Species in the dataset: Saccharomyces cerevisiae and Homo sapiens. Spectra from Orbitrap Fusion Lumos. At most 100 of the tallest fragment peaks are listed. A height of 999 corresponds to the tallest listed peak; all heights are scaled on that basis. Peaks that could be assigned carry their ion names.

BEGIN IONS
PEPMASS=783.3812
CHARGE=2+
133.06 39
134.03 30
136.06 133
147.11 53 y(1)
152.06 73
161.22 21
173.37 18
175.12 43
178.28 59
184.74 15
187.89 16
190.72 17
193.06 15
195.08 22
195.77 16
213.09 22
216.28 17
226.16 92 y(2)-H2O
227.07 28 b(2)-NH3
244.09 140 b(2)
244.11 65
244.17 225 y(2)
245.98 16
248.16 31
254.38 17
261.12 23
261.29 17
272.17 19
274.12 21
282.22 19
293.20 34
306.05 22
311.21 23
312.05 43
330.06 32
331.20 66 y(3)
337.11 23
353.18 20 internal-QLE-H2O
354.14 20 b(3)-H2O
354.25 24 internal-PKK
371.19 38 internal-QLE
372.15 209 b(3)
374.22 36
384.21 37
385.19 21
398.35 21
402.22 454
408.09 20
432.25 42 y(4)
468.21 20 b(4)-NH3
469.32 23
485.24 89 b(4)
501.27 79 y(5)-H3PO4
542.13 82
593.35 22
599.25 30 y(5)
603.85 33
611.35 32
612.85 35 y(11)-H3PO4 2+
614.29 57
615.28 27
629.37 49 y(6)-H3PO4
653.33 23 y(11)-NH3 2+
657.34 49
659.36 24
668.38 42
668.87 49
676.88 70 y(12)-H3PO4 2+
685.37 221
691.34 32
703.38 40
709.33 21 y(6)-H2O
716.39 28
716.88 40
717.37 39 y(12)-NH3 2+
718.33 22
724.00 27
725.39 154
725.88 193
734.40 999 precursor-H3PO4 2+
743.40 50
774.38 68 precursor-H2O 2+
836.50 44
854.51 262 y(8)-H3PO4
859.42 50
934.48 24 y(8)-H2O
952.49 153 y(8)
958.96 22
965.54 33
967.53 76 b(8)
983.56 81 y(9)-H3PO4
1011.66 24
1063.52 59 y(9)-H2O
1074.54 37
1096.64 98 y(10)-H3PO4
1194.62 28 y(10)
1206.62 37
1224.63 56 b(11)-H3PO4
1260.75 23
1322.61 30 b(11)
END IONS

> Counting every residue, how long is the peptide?
The peptide is 13 residues long.

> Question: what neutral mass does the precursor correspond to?
First m/z − 1.00728, then × 2: 1564.748 Da.

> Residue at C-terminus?
K, lysine.

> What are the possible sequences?
DQQLEPKKS(+79.97)TSPK - 0.90

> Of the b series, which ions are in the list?
b2, b3, b4, b8 and b11.